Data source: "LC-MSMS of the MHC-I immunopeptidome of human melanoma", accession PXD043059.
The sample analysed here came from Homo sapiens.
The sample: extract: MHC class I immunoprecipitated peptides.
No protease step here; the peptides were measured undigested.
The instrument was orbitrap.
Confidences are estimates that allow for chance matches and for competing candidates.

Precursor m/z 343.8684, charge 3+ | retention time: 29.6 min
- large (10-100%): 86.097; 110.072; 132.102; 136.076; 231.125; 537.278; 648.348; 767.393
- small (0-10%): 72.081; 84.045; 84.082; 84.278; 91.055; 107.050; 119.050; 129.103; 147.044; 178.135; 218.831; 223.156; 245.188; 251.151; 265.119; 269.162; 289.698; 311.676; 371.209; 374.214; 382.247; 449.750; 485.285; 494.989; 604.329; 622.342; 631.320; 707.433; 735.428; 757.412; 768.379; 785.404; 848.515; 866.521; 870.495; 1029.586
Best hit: YERAKHIL
Confidence in the match: very strong
Mods: none
Chemical formula: C47H76N14O12
Error: +6.5 ppm
Explained intensity: 76%
From protein: ATP-dependent zinc metalloprotease YME1L1 (YME1L1, Q96TA2)
Protein's organism: Homo sapiens
Assigned peaks:
* 86.097 = Imm-L/I
* 136.076 = Imm-Y
* 110.072 = Imm-H
* 767.393 = b6-H2O
* 132.102 = y1
* 648.348 = b5
* 866.521 = y7
* 1029.586 = precursor
* 785.404 = b6
* 84.082 = Imm-K-NH3
* 245.188 = y2
* 757.412 = a6
* 631.320 = b5-NH3
* 485.285 = int. ERAK
* 223.156 = int. HI-CO
* 265.119 = a2
* 768.379 = b6-NH3
* 251.151 = int. HI
* 449.750 = b7^2+
* 848.515 = y7-H2O
* 382.247 = y3
* 84.045 = Imm-E-H2O